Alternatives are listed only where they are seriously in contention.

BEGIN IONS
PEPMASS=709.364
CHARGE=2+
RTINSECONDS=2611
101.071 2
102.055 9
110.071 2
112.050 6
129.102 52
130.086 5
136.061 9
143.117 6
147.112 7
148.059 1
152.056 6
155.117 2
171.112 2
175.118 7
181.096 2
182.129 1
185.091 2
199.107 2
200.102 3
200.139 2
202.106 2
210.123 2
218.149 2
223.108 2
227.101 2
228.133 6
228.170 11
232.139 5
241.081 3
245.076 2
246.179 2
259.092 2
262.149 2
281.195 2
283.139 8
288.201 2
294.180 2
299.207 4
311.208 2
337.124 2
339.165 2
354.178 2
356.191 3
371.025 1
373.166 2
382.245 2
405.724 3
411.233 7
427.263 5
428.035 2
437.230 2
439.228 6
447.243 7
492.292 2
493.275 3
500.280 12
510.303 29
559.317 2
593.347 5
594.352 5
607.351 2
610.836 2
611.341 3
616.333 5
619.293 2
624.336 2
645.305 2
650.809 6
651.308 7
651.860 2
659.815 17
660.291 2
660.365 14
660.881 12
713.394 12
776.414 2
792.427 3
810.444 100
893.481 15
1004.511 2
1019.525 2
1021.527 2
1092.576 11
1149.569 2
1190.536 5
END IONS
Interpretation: VKAQT[Phospho]PPGPSLSR, secure
Modifications: phosphorylation on T5
Matched intensity: 50%
Backbone bonds with an ion: 9 of 12
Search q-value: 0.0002
Neutral mass: 1416.713 Da
Stretches of unproven order: V1-K2, P9-L11
Peak labels: y1 (175.118) | y2 (262.149) | y5 (559.317) | y6 (616.333) | y7 (713.394) | y8 (810.444) | y8²⁺ (405.724) | y11 (1190.536) | b2 (228.170) | b3 (299.207) | b4 (427.263) | y8-H2O (792.427) | y9-H3PO4 (893.481) | y9-H3PO4²⁺ (447.243) | y10-H3PO4 (1021.527) | y11-H3PO4 (1092.576) | y12-H3PO4²⁺ (610.836) | y12-NH3²⁺ (651.308) | b3-H2O (281.195) | b5-H3PO4 (510.303) | b6-H3PO4 (607.351) | p-H3PO4²⁺ (660.365) | int PS (185.091) | int AQ (200.102) | int KA (200.139) | int PGPS (339.165) | imm Q (101.071) | y12-H3PO4²⁺ M+1 (611.341)

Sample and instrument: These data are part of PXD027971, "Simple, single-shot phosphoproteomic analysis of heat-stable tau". Species listed for the study: Macaca mulatta and Rattus norvegicus. Recorded for this sample: material: dorsolateral prefrontal cortex; time: 7 years of age; age group: young; extract: heat-stable fraction, TiO2 phosphopeptide enrichment. Digestion enzyme: trypsin. Acquisition was done on Q Exactive.